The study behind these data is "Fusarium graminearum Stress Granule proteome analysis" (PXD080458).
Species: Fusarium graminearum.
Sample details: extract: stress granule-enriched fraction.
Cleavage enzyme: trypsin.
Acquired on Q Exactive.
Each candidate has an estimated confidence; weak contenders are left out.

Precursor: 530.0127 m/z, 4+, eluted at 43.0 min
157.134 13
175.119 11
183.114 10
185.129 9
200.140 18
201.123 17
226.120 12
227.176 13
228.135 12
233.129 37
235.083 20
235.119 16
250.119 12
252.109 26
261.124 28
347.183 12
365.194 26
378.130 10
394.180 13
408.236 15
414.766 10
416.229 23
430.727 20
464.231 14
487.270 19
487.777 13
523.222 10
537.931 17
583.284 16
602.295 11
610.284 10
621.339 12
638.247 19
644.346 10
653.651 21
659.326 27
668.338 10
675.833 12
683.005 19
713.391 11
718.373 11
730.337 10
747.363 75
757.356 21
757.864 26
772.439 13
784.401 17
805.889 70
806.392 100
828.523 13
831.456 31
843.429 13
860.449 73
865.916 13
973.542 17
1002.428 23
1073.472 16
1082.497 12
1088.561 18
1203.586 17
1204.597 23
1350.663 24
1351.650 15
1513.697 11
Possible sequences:
#1 AALNHPYFDDILGRKEEE [secure, 99%]
Mods: none; Monoisotopic mass: 2116.0225 Da; Bond coverage: 9 of 17; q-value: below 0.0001; Taxon: Gibberella zeae; Stretches of unproven order: A1-N4, G13-E18
Ions assigned: 365.194 is int. LNH, 378.130 is int. FDD, 430.727 is y7++, 487.270 is y8++, 523.222 is int. PYFD, 583.284 is y14+++, 602.295 is y10++, 638.247 is int. PYFDD, 675.833 is y11++, 730.337 is y6-NH3+, 747.363 is y6+, 757.356 is y12++, 757.864 is y12++ M+1, 805.889 is y13++, 806.392 is y13++ M+1, 843.429 is y7-NH3+, 860.449 is y7+, 865.916 is y14-NH3++, 973.542 is y8+, 1088.561 is y9+, 1203.586 is y10+, 1204.597 is y10+ M+1, 1350.663 is y11+